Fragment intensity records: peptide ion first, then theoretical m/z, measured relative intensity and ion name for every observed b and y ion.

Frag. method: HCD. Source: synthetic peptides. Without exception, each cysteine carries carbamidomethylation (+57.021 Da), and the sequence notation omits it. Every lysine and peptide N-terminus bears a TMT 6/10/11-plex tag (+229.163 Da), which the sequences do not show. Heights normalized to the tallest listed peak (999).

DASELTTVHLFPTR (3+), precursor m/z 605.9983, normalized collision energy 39
175.1190, 260 (y1);
276.1666, 20 (y2);
345.1971, 90 (b1);
373.2194, 370 (y3);
385.7190, 420 (y6²⁺);
416.2343, 120 (b2);
435.2532, 30 (y7²⁺);
485.7771, 20 (y8²⁺);
503.2663, 290 (b3);
520.2878, 789 (y4);
536.3009, 20 (y9²⁺);
592.3115, 140 (b9²⁺);
632.3089, 999 (b4);
633.3719, 749 (y5);
648.8535, 50 (b10²⁺);
722.3877, 20 (b11²⁺);
745.3929, 380 (b5);
770.4308, 579 (y6);
846.4406, 150 (b6);
869.4992, 110 (y7);
947.4883, 140 (b7);
970.5469, 90 (y8);
1046.5568, 70 (b8);
1071.5946, 50 (y9)

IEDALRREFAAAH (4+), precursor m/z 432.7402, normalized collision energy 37
156.0768, 999 (y1);
227.1139, 60 (y2);
298.1510, 40 (y3);
343.2543, 150 (b1);
361.8873, 20 (b7³⁺);
369.1881, 50 (y4);
381.2123, 260 (y10³⁺);
404.9015, 50 (b8³⁺);
419.5547, 40 (y11³⁺);
453.9243, 20 (b9³⁺);
464.2767, 30 (b6²⁺);
472.2969, 150 (b2);
477.6033, 90 (b10³⁺);
501.2823, 200 (b11³⁺);
524.9614, 150 (b12³⁺);
587.3238, 420 (b3);
658.3609, 70 (b4);
715.9013, 40 (b10²⁺);
751.4199, 50 (b11²⁺)

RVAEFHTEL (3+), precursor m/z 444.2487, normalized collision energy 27
132.1019, 100 (y1);
193.6393, 10 (b1²⁺);
261.1445, 30 (y2);
343.2133, 110 (b4²⁺);
362.1922, 50 (y3);
416.7476, 200 (b5²⁺);
485.2770, 999 (b6²⁺);
535.8008, 200 (b7²⁺);
600.3221, 210 (b8²⁺);
685.4194, 20 (b4);
832.4879, 50 (b5)

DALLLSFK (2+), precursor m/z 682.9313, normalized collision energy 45
345.1971, 869 (b1);
376.2757, 360 (y1);
416.2343, 879 (b2);
523.3442, 220 (y2);
529.3184, 999 (b3);
610.3762, 370 (y3);
642.4024, 619 (b4);
723.4603, 210 (y4);
755.4865, 180 (b5);
836.5443, 90 (y5);
842.5185, 70 (b6);
949.6284, 30 (y6);
1020.6655, 40 (y7)

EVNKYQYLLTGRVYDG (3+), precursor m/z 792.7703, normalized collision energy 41
191.0663, 60 (y2);
359.2128, 909 (b1);
458.2812, 340 (b2);
465.2946, 519 (b4²⁺);
546.8263, 470 (b5²⁺);
572.3242, 240 (b3);
610.8556, 999 (b6²⁺);
666.3206, 120 (y6);
692.3873, 749 (b7²⁺);
748.9293, 559 (b8²⁺);
767.3682, 270 (y7);
805.4713, 260 (b9²⁺);
880.4523, 280 (y8);
884.5059, 110 (b11²⁺);
902.9934, 100 (y13²⁺);
993.5364, 170 (y9);
1156.5997, 190 (y10);
1220.7040, 80 (b6);
1284.6583, 160 (y11);
1447.7216, 150 (y12)

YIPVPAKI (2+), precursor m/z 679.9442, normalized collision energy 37
329.2285, 30 (y4²⁺);
393.2336, 999 (b1);
483.8311, 20 (y7²⁺);
489.3598, 100 (y2);
506.3176, 699 (b2);
560.3969, 40 (y3);
603.3704, 40 (b3);
614.3969, 90 (b7²⁺);
657.4497, 909 (y4);
702.4388, 190 (b4);
756.5181, 50 (y5);
853.5709, 609 (y6);
870.5287, 20 (b6);
966.6549, 80 (y7)

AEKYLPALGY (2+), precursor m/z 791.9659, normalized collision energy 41
182.0812, 80 (y1);
239.1026, 70 (y2);
301.2073, 90 (b1);
352.1867, 20 (y3);
430.2499, 150 (b2);
520.2766, 40 (y5);
532.3312, 999 (b5²⁺);
580.8576, 210 (b6²⁺);
616.3762, 350 (b7²⁺);
672.9182, 40 (b8²⁺);
701.4290, 20 (b9²⁺);
787.5078, 220 (b3);
950.5712, 220 (b4);
1063.6552, 120 (b5);
1160.7080, 20 (b6);
1231.7451, 20 (b7)

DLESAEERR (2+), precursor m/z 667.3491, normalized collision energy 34
175.1190, 999 (y1);
331.2201, 170 (y2);
345.1971, 260 (b1);
374.1908, 10 (y6²⁺);
458.2812, 50 (b2);
460.2627, 110 (y3);
495.2542, 290 (y8²⁺);
580.2933, 210 (b8²⁺);
587.3238, 150 (b3);
589.3052, 939 (y4);
660.3423, 10 (y5);
674.3558, 40 (b4);
745.3929, 50 (b5);
747.3744, 80 (y6);
874.4355, 160 (b6);
876.4170, 20 (y7);
989.5010, 80 (y8);
1003.4781, 150 (b7);
1159.5792, 300 (b8)

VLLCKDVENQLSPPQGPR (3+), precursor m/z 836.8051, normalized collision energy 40
175.1190, 200 (y1);
272.1717, 110 (y2);
277.6559, 20 (y5²⁺);
326.1823, 50 (y6²⁺);
329.1932, 190 (y3);
329.2386, 849 (b1);
442.3227, 579 (b2);
457.2518, 50 (y4);
536.8513, 80 (b5²⁺);
554.3045, 200 (y5);
555.4067, 310 (b3);
594.3647, 999 (b6²⁺);
643.8990, 180 (b7²⁺);
651.3573, 939 (y6);
708.4203, 300 (b8²⁺);
715.4374, 110 (b4);
738.3893, 549 (y7);
765.4417, 320 (b9²⁺);
829.4710, 340 (b10²⁺);
851.4734, 290 (y8);
886.0131, 100 (b11²⁺);
897.4890, 50 (y14²⁺);
929.5291, 90 (b12²⁺);
977.5043, 110 (y15²⁺);
979.5320, 160 (y9);
1034.0464, 70 (y16²⁺);
1090.6111, 110 (b15²⁺);
1093.5748, 320 (y10);
1167.6482, 70 (b17²⁺);
1187.7223, 60 (b6);
1222.6174, 210 (y11);
1321.6859, 330 (y12);
1415.8333, 20 (b8);
1436.7129, 130 (y13);
1657.9347, 20 (b10)

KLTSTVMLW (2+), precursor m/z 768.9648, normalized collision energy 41
205.0972, 140 (y1);
318.1812, 50 (y2);
444.7996, 280 (b4²⁺);
495.3234, 999 (b5²⁺);
544.8576, 470 (b6²⁺);
587.4281, 160 (b1);
610.3779, 120 (b7²⁺);
700.5121, 70 (b2);
801.5599, 50 (b3);
888.5919, 120 (b4);
989.6395, 230 (b5);
1088.7080, 120 (b6);
1219.7484, 50 (b7)

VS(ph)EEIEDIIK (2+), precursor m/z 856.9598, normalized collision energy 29
329.2386, 420 (b1);
376.2757, 999 (y1);
489.3598, 430 (y2);
602.4438, 839 (y3);
609.3450, 140 (y8²⁺);
625.2796, 120 (b3);
717.4708, 230 (y4);
754.3221, 230 (b4);
846.5134, 440 (y5);
867.4062, 180 (b5);
959.5975, 220 (y6);
996.4489, 180 (b6);
1088.6400, 190 (y7);
1111.4757, 430 (b7);
1217.6826, 360 (y8);
1224.5598, 130 (b8);
1337.6439, 250 (b9)